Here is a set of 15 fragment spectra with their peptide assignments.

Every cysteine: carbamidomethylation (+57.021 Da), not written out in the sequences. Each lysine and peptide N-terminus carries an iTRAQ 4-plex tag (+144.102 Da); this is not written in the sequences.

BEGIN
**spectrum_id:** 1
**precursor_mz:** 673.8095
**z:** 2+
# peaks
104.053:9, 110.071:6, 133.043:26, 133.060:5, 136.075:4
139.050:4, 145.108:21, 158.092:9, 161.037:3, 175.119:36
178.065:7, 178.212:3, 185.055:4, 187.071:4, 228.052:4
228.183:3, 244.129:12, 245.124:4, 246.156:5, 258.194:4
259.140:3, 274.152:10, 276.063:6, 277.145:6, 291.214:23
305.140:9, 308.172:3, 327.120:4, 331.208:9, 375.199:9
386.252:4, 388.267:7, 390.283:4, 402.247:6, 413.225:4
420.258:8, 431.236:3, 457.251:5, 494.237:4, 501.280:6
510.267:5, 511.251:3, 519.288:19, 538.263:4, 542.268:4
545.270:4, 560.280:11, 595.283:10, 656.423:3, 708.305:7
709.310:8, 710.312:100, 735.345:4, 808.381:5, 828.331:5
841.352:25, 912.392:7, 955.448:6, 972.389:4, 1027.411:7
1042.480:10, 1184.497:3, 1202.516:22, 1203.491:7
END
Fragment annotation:
| m/z | ion |
|---|---|
| 175.119 | y1 |
| 519.288 | y5 |
| 808.381 | y8 |
| 955.448 | y9 |
| 1042.480 | y10 |
| 305.140 | b1 |
| 828.331 | b6 |
| 972.389 | b8 |
| 158.092 | y1-NH3 |
| 245.124 | y2-NH3 |
| 501.280 | y5-H2O |
| 277.145 | a1 |
| 511.251 | a3 |
| 133.043 | immonium C(cam) |
| 145.108 | intact tag |
Call: CSFSSDSGLSR - high
Intensity explained: 29%
From protein: Uncharacterized protein NG8 (NG8, O70357)

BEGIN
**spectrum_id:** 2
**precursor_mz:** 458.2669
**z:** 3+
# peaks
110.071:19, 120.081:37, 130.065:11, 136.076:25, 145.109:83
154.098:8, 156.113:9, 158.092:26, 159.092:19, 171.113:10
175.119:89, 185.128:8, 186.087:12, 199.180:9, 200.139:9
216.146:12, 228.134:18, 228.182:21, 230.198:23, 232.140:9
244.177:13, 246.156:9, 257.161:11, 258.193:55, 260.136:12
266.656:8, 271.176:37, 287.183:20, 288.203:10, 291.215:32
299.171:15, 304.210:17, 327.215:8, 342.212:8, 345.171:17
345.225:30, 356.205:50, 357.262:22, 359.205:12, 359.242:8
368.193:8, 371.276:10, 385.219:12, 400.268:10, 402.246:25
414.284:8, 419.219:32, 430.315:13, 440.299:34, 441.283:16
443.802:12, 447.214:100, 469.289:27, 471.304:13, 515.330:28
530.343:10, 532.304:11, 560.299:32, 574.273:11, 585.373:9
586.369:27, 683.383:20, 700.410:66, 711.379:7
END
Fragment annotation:
| m/z | ion |
|---|---|
| 175.119 | y1 |
| 288.203 | y2 |
| 402.246 | y3 |
| 515.330 | y4 |
| 586.369 | y5 |
| 700.410 | y6 |
| 216.146 | b1 |
| 287.183 | b2 |
| 447.214 | b3 |
| 560.299 | b4 |
| 158.092 | y1-NH3 |
| 271.176 | y2-NH3 |
| 385.219 | y3-NH3 |
| 683.383 | y6-NH3 |
| 419.219 | a3 |
| 532.304 | a4 |
| 299.171 | int. INA |
| 145.109 | intact tag |
Call: AACIINALNLR - high
Intensity explained: 46%
From protein: Kinesin-like protein (Kif9, Q8C0X6)

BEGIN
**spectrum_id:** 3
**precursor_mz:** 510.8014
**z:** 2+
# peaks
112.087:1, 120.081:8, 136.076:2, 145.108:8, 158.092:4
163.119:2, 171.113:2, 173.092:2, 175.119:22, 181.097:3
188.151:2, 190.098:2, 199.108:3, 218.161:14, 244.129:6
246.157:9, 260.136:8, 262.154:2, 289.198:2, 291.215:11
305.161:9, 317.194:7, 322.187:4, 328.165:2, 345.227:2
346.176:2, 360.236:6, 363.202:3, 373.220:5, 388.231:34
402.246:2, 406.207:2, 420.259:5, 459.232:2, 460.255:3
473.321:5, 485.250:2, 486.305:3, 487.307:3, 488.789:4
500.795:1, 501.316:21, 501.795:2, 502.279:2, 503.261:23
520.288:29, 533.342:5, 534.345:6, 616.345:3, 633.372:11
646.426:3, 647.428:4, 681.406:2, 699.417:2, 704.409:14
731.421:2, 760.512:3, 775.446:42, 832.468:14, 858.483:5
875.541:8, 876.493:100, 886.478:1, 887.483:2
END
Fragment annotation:
| m/z | ion |
|---|---|
| 175.119 | y1 |
| 322.187 | y2 |
| 520.288 | y4 |
| 633.372 | y5 |
| 704.409 | y6 |
| 775.446 | y7 |
| 246.157 | b1 |
| 317.194 | b2 |
| 388.231 | b3 |
| 501.316 | b4 |
| 699.417 | b6 |
| 158.092 | y1-NH3 |
| 305.161 | y2-NH3 |
| 406.207 | y3-NH3 |
| 502.279 | y4-H2O |
| 503.261 | y4-NH3 |
| 616.345 | y5-NH3 |
| 681.406 | b6-H2O |
| 218.161 | a1 |
| 289.198 | a2 |
| 360.236 | a3 |
| 473.321 | a4 |
| 501.795 | prec-H2O^2 |
| 171.113 | int. PT-CO |
| 181.097 | int. PT-H2O |
| 199.108 | int. PT |
| 328.165 | int. PTF-H2O |
| 346.176 | int. PTF |
| 112.087 | immonium R-NH3 |
| 120.081 | immonium F |
| 145.108 | intact tag |
Call: TAALPTFR - high
Intensity explained: 57%

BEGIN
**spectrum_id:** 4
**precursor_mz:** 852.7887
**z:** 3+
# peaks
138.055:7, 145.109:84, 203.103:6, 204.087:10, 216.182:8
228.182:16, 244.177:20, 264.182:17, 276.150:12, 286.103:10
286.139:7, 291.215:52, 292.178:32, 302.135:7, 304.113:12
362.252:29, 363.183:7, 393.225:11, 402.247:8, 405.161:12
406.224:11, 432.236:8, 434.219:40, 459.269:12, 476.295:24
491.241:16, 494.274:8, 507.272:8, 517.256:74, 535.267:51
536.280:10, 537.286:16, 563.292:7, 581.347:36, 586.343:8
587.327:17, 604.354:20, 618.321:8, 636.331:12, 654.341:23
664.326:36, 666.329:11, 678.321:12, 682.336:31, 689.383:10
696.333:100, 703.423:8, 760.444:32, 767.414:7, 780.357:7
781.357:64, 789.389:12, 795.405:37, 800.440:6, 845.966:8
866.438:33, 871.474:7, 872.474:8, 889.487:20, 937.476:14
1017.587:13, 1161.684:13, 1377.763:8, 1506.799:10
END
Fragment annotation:
| m/z | ion |
|---|---|
| 291.215 | y1 |
| 362.252 | y2 |
| 476.295 | y3 |
| 604.354 | y4 |
| 703.423 | y5 |
| 760.444 | y6 |
| 889.487 | y7 |
| 1161.684 | y8 |
| 581.347 | y8^2 |
| 1377.763 | y10 |
| 689.383 | y10^2 |
| 1506.799 | y11 |
| 845.966 | y13^2 |
| 292.178 | b1 |
| 393.225 | b2 |
| 494.274 | b3 |
| 696.333 | b5 |
| 795.405 | b6 |
| 866.438 | b7 |
| 937.476 | b8 |
| 459.269 | y3-NH3 |
| 586.343 | y4-H2O |
| 587.327 | y4-NH3 |
| 871.474 | y7-H2O |
| 563.292 | b4-H2O |
| 678.321 | b5-H2O |
| 264.182 | a1 |
| 203.103 | int. TT |
| 286.103 | int. TSD-H2O |
| 286.139 | int. DVA |
| 302.135 | int. SDV |
| 304.113 | int. TSD |
| 402.247 | int. KE |
| 405.161 | int. TTSD |
| 618.321 | int. ETDK |
| 145.109 | intact tag |
Call: FTTSDVAAIETDKEGVQNAK - high
Intensity explained: 58%
From protein: Hexokinase-1 (Hk1, P17710)

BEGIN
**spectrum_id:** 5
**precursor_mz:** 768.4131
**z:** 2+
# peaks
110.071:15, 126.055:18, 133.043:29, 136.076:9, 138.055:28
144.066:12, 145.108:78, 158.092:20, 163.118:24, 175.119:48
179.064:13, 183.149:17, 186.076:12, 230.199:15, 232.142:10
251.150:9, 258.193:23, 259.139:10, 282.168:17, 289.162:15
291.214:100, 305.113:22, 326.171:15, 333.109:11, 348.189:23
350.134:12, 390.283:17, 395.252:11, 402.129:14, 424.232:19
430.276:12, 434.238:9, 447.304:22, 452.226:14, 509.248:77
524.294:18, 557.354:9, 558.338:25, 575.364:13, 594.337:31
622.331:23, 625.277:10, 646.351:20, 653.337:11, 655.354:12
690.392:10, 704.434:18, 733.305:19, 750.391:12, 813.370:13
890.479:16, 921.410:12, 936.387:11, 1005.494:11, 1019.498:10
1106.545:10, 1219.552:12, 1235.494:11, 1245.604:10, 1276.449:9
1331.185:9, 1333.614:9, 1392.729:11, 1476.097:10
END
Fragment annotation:
| m/z | ion |
|---|---|
| 291.214 | y1 |
| 390.283 | y2 |
| 447.304 | y3 |
| 575.364 | y4 |
| 690.392 | y5 |
| 1005.494 | y8 |
| 1106.545 | y9 |
| 258.193 | b1 |
| 430.276 | b3 |
| 646.351 | b5 |
| 1245.604 | b11 |
| 557.354 | y4-H2O |
| 558.338 | y4-NH3 |
| 230.199 | a1 |
| 145.108 | intact tag |
Call: ITATDAEDQGVK - high
Intensity explained: 31%
From protein: Ran-binding protein 3 (Ranbp3, Q9CT10)

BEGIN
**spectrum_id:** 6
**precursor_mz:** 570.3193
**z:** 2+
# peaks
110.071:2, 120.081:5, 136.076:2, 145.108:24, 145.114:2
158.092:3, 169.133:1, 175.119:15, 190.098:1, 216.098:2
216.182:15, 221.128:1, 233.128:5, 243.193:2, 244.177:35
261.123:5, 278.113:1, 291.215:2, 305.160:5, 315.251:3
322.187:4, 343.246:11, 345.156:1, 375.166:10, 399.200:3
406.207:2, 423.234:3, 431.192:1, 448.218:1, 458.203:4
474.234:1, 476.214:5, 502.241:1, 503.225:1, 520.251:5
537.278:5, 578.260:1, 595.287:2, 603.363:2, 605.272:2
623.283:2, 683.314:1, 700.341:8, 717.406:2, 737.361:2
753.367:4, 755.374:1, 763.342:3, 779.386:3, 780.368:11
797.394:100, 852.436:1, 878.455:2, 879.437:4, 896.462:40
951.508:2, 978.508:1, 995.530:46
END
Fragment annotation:
| m/z | ion |
|---|---|
| 175.119 | y1 |
| 322.187 | y2 |
| 423.234 | y3 |
| 537.278 | y4 |
| 700.341 | y5 |
| 797.394 | y6 |
| 399.200 | y6^2 |
| 896.462 | y7 |
| 244.177 | b1 |
| 343.246 | b2 |
| 603.363 | b4 |
| 717.406 | b5 |
| 158.092 | y1-NH3 |
| 305.160 | y2-NH3 |
| 406.207 | y3-NH3 |
| 520.251 | y4-NH3 |
| 683.314 | y5-NH3 |
| 779.386 | y6-H2O |
| 780.368 | y6-NH3 |
| 878.455 | y7-H2O |
| 879.437 | y7-NH3 |
| 216.182 | a1 |
| 315.251 | a2 |
| 216.098 | int. NT |
| 233.128 | int. PY-CO |
| 261.123 | int. PY |
| 278.113 | int. YN |
| 375.166 | int. PYN |
| 474.234 | int. VPYN |
| 476.214 | int. PYNT |
| 623.283 | int. PYNTF |
| 120.081 | immonium F |
| 136.076 | immonium Y |
| 145.108 | intact tag |
Call: VVPYNTFR - high
Intensity explained: 80%
From protein: EF-hand domain-containing family member C2 (Efhc2, Q9D485)

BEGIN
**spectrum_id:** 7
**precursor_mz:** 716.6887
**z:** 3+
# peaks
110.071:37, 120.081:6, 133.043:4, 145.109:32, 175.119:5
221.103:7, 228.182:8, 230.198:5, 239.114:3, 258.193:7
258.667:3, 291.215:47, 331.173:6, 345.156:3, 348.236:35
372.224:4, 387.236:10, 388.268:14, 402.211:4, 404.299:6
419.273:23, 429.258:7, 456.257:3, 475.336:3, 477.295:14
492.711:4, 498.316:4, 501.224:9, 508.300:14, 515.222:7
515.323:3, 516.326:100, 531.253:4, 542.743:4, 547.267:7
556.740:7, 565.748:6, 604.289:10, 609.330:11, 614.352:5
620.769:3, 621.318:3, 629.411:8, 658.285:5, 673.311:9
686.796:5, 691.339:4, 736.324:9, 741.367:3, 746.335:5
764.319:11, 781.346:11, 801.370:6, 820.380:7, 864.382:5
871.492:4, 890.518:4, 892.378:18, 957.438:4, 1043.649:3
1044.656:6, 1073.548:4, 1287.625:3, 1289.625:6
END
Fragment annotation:
| m/z | ion |
|---|---|
| 291.215 | y1 |
| 348.236 | y2 |
| 419.273 | y3 |
| 516.326 | y4 |
| 258.667 | y4^2 |
| 629.411 | y5 |
| 890.518 | y8 |
| 258.193 | b1 |
| 387.236 | b2 |
| 547.267 | b3 |
| 604.289 | b4 |
| 764.319 | b5 |
| 892.378 | b6 |
| 515.222 | b7^2 |
| 565.748 | b8^2 |
| 658.285 | b10^2 |
| 686.796 | b11^2 |
| 498.316 | y4-H2O |
| 556.740 | b8-H2O^2 |
| 620.769 | b9-H2O^2 |
| 230.198 | a1 |
| 736.324 | a5 |
| 864.382 | a6 |
| 221.103 | int. HT-H2O |
| 239.114 | int. HT |
| 110.071 | immonium H |
| 120.081 | immonium F |
| 133.043 | immonium C(cam) |
| 145.109 | intact tag |
Call: IECGCQHTQGGFIPAGK - high
Intensity explained: 67%

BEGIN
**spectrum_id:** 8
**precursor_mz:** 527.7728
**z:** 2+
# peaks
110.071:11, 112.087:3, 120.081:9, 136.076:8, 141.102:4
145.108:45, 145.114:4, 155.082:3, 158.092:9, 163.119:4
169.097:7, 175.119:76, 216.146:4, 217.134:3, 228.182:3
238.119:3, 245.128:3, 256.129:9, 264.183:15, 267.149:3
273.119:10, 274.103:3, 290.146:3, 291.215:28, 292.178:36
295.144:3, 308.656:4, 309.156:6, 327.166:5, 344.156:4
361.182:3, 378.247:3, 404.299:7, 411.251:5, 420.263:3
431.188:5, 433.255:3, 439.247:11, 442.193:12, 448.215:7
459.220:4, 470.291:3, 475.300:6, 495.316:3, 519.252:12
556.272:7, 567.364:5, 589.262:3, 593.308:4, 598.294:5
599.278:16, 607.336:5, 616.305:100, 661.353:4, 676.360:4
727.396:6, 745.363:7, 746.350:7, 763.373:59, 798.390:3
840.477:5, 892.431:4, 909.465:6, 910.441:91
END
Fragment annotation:
| m/z | ion |
|---|---|
| 175.119 | y1 |
| 290.146 | y2 |
| 361.182 | y3 |
| 448.215 | y4 |
| 519.252 | y5 |
| 616.305 | y6 |
| 308.656 | y6^2 |
| 763.373 | y7 |
| 292.178 | b1 |
| 439.247 | b2 |
| 607.336 | b4 |
| 158.092 | y1-NH3 |
| 273.119 | y2-NH3 |
| 344.156 | y3-NH3 |
| 431.188 | y4-NH3 |
| 598.294 | y6-H2O |
| 599.278 | y6-NH3 |
| 745.363 | y7-H2O |
| 746.350 | y7-NH3 |
| 676.360 | b5-H2O |
| 264.183 | a1 |
| 411.251 | a2 |
| 141.102 | int. PA-CO |
| 169.097 | int. PA |
| 217.134 | int. FP-CO |
| 238.119 | int. PAS-H2O |
| 245.128 | int. FP |
| 256.129 | int. PAS |
| 274.103 | int. SAD |
| 327.166 | int. PASA |
| 442.193 | int. PASAD |
| 112.087 | immonium R-NH3 |
| 120.081 | immonium F |
| 145.108 | intact tag |
Call: FFPASADR - high
Intensity explained: 67%
From protein: Protein disulfide-isomerase (P4hb, P09103)

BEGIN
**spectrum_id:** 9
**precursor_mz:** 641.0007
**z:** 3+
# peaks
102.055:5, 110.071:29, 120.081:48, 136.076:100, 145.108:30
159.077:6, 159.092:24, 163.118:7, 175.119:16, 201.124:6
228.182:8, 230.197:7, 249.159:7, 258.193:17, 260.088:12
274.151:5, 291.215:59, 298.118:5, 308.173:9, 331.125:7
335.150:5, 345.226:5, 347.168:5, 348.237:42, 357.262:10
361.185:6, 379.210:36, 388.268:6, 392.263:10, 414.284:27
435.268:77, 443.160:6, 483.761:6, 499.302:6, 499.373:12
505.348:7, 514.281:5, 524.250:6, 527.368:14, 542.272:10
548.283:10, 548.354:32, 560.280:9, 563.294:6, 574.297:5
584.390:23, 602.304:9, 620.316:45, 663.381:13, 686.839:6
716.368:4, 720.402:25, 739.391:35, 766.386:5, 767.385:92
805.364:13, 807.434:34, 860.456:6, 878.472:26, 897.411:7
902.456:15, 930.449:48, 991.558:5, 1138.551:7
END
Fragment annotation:
| m/z | ion |
|---|---|
| 291.215 | y1 |
| 348.237 | y2 |
| 435.268 | y3 |
| 548.354 | y4 |
| 663.381 | y5 |
| 720.402 | y6 |
| 807.434 | y7 |
| 878.472 | y8 |
| 991.558 | y9 |
| 308.173 | b1 |
| 379.210 | b2 |
| 563.294 | b4 |
| 620.316 | b5 |
| 767.385 | b6 |
| 930.449 | b7 |
| 860.456 | y8-H2O |
| 602.304 | b5-H2O |
| 739.391 | a6 |
| 902.456 | a7 |
| 159.077 | int. AS |
| 201.124 | int. IS |
| 260.088 | int. SGD |
| 331.125 | int. ASGD |
| 120.081 | immonium F |
| 136.076 | immonium Y |
| 145.108 | intact tag |
Call: YAPSGFYIASGDISGK - high
Intensity explained: 69%
From protein: WD repeat-containing protein 1 (Wdr1, O88342)

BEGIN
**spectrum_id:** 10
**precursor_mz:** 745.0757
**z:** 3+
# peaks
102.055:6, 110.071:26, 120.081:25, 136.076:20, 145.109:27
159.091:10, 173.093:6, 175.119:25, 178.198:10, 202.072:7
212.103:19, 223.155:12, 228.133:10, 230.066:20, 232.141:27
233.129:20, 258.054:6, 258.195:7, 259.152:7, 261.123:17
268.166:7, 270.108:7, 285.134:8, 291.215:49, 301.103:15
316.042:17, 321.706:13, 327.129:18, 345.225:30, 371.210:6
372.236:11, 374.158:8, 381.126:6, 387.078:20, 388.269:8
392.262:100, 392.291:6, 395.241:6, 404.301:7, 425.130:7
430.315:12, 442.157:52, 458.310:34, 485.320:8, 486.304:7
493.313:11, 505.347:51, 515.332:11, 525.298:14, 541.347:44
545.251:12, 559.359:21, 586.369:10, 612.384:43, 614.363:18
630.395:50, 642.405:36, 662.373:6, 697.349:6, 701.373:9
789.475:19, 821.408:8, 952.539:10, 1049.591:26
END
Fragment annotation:
| m/z | ion |
|---|---|
| 291.215 | y1 |
| 392.262 | y2 |
| 505.347 | y3 |
| 642.405 | y4 |
| 321.706 | y4^2 |
| 789.475 | y5 |
| 395.241 | y5^2 |
| 952.539 | y6 |
| 1049.591 | y7 |
| 525.298 | y7^2 |
| 697.349 | y10^2 |
| 232.141 | b1 |
| 345.225 | b2 |
| 458.310 | b3 |
| 559.359 | b4 |
| 630.395 | b5 |
| 541.347 | b4-H2O |
| 612.384 | b5-H2O |
| 430.315 | a3 |
| 173.093 | int. TA |
| 212.103 | int. PN |
| 233.129 | int. PY-CO |
| 261.123 | int. PY |
| 285.134 | int. FH |
| 327.129 | int. PND |
| 442.157 | int. PNDD |
| 545.251 | int. PYFH |
| 110.071 | immonium H |
| 120.081 | immonium F |
| 136.076 | immonium Y |
| 145.109 | intact tag |
Call: SILTAIPNDDPYFHITK - high
Intensity explained: 72%
From protein: Conserved oligomeric Golgi complex subunit 8 (Cog8, Q9JJA2)

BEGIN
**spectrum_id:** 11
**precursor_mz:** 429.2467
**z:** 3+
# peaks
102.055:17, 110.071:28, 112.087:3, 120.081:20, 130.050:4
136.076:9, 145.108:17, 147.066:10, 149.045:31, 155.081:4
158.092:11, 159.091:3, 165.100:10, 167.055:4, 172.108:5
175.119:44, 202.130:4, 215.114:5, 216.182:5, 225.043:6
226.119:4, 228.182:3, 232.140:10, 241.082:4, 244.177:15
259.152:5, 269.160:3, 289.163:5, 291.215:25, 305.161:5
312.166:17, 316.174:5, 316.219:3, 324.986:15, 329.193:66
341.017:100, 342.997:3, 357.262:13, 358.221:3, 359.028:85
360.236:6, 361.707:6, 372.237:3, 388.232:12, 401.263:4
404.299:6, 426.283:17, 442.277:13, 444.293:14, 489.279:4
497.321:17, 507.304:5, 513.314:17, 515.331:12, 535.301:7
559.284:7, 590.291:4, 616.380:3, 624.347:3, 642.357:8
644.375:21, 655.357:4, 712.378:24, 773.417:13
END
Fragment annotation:
| m/z | ion |
|---|---|
| 175.119 | y1 |
| 232.140 | y2 |
| 329.193 | y3 |
| 165.100 | y3^2 |
| 442.277 | y4 |
| 513.314 | y5 |
| 642.357 | y6 |
| 244.177 | b1 |
| 357.262 | b2 |
| 444.293 | b3 |
| 515.331 | b4 |
| 644.375 | b5 |
| 773.417 | b6 |
| 158.092 | y1-NH3 |
| 215.114 | y2-NH3 |
| 312.166 | y3-NH3 |
| 624.347 | y6-H2O |
| 426.283 | b3-H2O |
| 497.321 | b4-H2O |
| 216.182 | a1 |
| 616.380 | a5 |
| 102.055 | immonium E |
| 112.087 | immonium R-NH3 |
| 145.108 | intact tag |
Call: VISAEEALPGR - high
Intensity explained: 43%
From protein: Mitochondrial peptide methionine sulfoxide reductase (Msra, Q9D6Y7)

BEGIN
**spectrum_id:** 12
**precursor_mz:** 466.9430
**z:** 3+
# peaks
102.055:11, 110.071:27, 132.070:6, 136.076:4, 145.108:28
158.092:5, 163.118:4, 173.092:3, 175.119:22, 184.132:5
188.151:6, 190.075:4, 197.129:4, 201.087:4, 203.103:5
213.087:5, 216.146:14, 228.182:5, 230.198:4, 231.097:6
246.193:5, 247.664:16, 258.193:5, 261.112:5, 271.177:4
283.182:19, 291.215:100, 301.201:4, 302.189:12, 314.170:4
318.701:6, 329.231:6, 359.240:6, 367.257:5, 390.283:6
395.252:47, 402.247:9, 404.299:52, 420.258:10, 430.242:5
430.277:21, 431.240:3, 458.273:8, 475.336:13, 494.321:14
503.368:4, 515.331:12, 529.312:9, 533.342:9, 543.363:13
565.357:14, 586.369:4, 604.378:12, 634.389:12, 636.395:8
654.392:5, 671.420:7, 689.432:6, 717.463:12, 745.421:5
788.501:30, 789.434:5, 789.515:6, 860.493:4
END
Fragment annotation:
| m/z | ion |
|---|---|
| 291.215 | y1 |
| 404.299 | y2 |
| 533.342 | y3 |
| 634.389 | y4 |
| 258.193 | b1 |
| 395.252 | b2 |
| 494.321 | b3 |
| 247.664 | b3^2 |
| 565.357 | b4 |
| 283.182 | b4^2 |
| 636.395 | b5 |
| 318.701 | b5^2 |
| 515.331 | y3-H2O |
| 745.421 | y5-H2O |
| 230.198 | a1 |
| 367.257 | a2 |
| 173.092 | int. AE-CO |
| 201.087 | int. AE |
| 203.103 | int. ET-CO |
| 213.087 | int. ET-H2O |
| 231.097 | int. ET |
| 102.055 | immonium E |
| 110.071 | immonium H |
| 145.108 | intact tag |
Call: LHVAAETEIK - high
Intensity explained: 57%
From protein: Dynein axonemal heavy chain 8 (Dnah8, Q91XQ0)

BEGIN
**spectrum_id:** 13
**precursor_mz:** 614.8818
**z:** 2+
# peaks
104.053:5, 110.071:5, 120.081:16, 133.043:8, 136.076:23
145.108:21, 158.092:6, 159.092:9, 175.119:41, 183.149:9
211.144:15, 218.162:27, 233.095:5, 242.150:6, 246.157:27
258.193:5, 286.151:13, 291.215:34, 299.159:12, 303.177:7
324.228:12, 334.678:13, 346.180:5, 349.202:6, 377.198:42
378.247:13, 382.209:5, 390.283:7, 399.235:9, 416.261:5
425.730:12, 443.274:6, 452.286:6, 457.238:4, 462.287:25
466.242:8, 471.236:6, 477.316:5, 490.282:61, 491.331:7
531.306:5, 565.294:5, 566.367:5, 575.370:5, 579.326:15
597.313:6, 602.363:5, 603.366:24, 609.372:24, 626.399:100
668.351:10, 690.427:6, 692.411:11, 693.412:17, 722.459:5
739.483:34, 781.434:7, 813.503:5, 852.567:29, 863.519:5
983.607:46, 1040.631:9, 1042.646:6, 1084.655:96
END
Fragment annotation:
| m/z | ion |
|---|---|
| 175.119 | y1 |
| 303.177 | y2 |
| 416.261 | y3 |
| 626.399 | y5 |
| 739.483 | y6 |
| 852.567 | y7 |
| 983.607 | y8 |
| 246.157 | b1 |
| 377.198 | b2 |
| 490.282 | b3 |
| 603.366 | b4 |
| 813.503 | b6 |
| 158.092 | y1-NH3 |
| 286.151 | y2-NH3 |
| 399.235 | y3-NH3 |
| 609.372 | y5-NH3 |
| 722.459 | y6-NH3 |
| 218.162 | a1 |
| 349.202 | a2 |
| 462.287 | a3 |
| 575.370 | a4 |
| 183.149 | int. LP-CO |
| 211.144 | int. LP |
| 242.150 | int. LQ |
| 324.228 | int. LLP |
| 452.286 | int. PLLQ |
| 104.053 | immonium M |
| 145.108 | intact tag |
Call: TMLLPLLQR - high
Intensity explained: 60%
From protein: CDP-diacylglycerol--glycerol-3-phosphate 3-phosphatidyltransferase, mitochondrial (Pgs1, Q8BHF7)

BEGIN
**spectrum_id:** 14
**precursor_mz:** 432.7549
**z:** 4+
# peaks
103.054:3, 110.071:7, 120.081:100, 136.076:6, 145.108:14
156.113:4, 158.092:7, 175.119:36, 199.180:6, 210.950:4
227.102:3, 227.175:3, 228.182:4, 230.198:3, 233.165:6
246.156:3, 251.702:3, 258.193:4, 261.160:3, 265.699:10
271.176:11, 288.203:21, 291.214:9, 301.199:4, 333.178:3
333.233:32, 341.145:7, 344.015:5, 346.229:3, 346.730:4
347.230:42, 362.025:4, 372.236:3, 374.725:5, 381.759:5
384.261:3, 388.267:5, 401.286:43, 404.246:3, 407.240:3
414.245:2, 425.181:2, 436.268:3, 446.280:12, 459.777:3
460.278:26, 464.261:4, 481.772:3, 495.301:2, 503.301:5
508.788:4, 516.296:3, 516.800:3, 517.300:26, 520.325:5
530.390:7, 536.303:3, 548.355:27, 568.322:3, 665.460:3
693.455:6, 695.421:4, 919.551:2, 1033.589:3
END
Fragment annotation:
| m/z | ion |
|---|---|
| 175.119 | y1 |
| 288.203 | y2 |
| 401.286 | y3 |
| 548.355 | y4 |
| 695.421 | y5 |
| 258.193 | b1 |
| 530.390 | b2 |
| 265.699 | b2^2 |
| 693.455 | b3 |
| 347.230 | b3^2 |
| 919.551 | b5 |
| 460.278 | b5^2 |
| 1033.589 | b6 |
| 517.300 | b6^2 |
| 158.092 | y1-NH3 |
| 271.176 | y2-NH3 |
| 384.261 | y3-NH3 |
| 508.788 | b6-NH3^2 |
| 230.198 | a1 |
| 665.460 | a3 |
| 199.180 | int. LL-CO |
| 227.102 | int. PE |
| 227.175 | int. LL |
| 233.165 | int. FL-CO |
| 261.160 | int. FL |
| 341.145 | int. PEN |
| 436.268 | int. KY |
| 120.081 | immonium F |
| 136.076 | immonium Y |
| 145.108 | intact tag |
Call: IKYPENFFLLR - fairly high
Intensity explained: 73%

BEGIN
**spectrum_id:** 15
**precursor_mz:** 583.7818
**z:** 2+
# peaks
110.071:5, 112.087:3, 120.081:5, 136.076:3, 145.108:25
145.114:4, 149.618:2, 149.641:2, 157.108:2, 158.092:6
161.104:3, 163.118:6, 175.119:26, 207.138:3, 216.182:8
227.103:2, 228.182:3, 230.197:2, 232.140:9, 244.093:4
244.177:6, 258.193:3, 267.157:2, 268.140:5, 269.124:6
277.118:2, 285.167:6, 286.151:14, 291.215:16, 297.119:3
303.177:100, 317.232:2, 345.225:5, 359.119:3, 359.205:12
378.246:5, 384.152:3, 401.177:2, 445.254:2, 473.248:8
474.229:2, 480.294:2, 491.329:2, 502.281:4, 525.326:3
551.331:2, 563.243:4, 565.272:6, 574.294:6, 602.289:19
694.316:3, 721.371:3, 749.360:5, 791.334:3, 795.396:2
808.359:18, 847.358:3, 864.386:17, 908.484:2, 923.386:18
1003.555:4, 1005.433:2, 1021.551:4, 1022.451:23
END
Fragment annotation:
| m/z | ion |
|---|---|
| 175.119 | y1 |
| 303.177 | y2 |
| 565.272 | y4 |
| 694.316 | y5 |
| 808.359 | y6 |
| 923.386 | y7 |
| 244.177 | b1 |
| 359.205 | b2 |
| 473.248 | b3 |
| 602.289 | b4 |
| 749.360 | b5 |
| 864.386 | b6 |
| 157.108 | y1-H2O |
| 158.092 | y1-NH3 |
| 285.167 | y2-H2O |
| 286.151 | y2-NH3 |
| 401.177 | y3-NH3 |
| 791.334 | y6-NH3 |
| 847.358 | b6-NH3 |
| 216.182 | a1 |
| 445.254 | a3 |
| 574.294 | a4 |
| 244.093 | int. NE |
| 277.118 | int. EF |
| 359.119 | int. DNE |
| 112.087 | immonium R-NH3 |
| 120.081 | immonium F |
| 145.108 | intact tag |
Call: VDNEFDQR - high
Intensity explained: 68%
From protein: Cytoplasmic dynein 1 heavy chain 1 (Dync1h1, Q9JHU4)

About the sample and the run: Species of origin: Mus musculus. Sample details: material: sperm; itraq mix: Cmtm4 knockout and wild type. Cleavage enzyme: trypsin. Acquisition instrument: Q Exactive.